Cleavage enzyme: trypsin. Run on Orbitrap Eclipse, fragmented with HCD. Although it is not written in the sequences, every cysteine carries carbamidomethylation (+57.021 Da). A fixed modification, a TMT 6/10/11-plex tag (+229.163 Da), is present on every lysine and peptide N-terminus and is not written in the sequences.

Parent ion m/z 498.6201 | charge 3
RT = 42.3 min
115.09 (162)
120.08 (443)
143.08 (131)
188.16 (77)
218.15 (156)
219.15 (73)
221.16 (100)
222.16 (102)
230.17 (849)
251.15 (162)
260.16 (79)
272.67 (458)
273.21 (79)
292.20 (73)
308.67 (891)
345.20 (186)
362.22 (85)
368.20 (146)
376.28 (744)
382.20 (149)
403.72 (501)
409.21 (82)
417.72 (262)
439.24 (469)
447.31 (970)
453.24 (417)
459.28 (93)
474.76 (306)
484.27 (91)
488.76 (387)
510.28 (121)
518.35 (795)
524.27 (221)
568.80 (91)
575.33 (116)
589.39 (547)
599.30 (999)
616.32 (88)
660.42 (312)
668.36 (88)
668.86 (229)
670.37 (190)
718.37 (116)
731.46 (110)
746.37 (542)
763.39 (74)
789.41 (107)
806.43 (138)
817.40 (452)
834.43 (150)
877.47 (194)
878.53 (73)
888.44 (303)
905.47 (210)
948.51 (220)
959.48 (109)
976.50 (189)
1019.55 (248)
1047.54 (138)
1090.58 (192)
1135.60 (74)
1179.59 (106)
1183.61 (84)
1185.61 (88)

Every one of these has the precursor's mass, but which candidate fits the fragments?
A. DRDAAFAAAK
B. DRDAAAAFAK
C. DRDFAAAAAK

DRDFAAAAAK (C). Matching b and y ions: 16 for A, 10 for B and 22 for C.

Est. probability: 99%
Peak labels:
115.09 → AA-28 internal
120.08 → imm F
143.08 → AA internal
230.17 → whole tag
251.15 → b2^2+
308.67 → b3^2+
345.20 → b1
376.28 → y1
382.20 → b4^2+
409.21 → b5-17^2+
417.72 → b5^2+
447.31 → y2
453.24 → b6^2+
484.27 → b2-17
488.76 → b7^2+
518.35 → y3
524.27 → b8^2+
575.33 → y9^2+
589.39 → y4
599.30 → b3-17
616.32 → b3
660.42 → y5
731.46 → y6
746.37 → b4-17
763.39 → b4
806.43 → a5
817.40 → b5-17
834.43 → b5
877.47 → a6
878.53 → y7
888.44 → b6-17
905.47 → b6
948.51 → a7
959.48 → b7-17
976.50 → b7
1019.55 → a8
1047.54 → b8